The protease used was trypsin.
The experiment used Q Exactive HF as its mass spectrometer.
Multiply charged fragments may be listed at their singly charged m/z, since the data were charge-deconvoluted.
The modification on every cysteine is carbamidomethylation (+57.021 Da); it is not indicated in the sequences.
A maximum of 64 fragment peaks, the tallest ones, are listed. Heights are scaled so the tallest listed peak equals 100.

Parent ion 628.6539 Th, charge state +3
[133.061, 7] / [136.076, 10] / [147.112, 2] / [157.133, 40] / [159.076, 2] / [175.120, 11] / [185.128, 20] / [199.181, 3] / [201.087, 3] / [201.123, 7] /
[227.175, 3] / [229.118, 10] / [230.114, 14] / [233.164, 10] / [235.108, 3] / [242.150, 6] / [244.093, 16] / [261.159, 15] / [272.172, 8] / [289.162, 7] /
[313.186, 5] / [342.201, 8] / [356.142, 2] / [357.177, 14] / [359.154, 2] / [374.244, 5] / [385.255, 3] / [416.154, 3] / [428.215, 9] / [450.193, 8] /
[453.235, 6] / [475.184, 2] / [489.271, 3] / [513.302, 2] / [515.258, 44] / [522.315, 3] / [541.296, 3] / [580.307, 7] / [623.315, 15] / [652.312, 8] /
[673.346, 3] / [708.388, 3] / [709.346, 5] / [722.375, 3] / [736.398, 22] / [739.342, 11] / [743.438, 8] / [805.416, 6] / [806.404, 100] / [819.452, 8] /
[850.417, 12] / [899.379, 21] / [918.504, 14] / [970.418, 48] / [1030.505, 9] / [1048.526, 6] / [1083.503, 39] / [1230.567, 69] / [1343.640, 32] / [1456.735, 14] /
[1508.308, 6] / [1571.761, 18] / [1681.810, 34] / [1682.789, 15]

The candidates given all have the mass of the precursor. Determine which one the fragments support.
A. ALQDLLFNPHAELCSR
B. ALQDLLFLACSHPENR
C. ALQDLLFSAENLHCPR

ALQDLLFLACSHPENR (B).

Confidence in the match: 85%
Also possible: ALQDILFLACSHPENR (prob. 10%)
Annotation, assuming the first:
157.133 a2
175.120 y1
185.128 b2
199.181 int LL-CO
201.123 int DL-CO
227.175 int LL
229.118 int DL
233.164 int LF-CO
242.150 int LQ
244.093 int QD
261.159 int LF
289.162 y2
313.186 b3
342.201 int DLL
357.177 int LQD
374.244 int LLF
428.215 b4
450.193 y7^2
489.271 int DLLF
513.302 a5
515.258 y4
541.296 b5
652.312 y5
739.342 y6
850.417 y14^2
899.379 y7
970.418 y8
1083.503 y9
1230.567 y10
1343.640 y11
1456.735 y12
1571.761 y13
1681.810 y14-H2O
1682.789 y14-NH3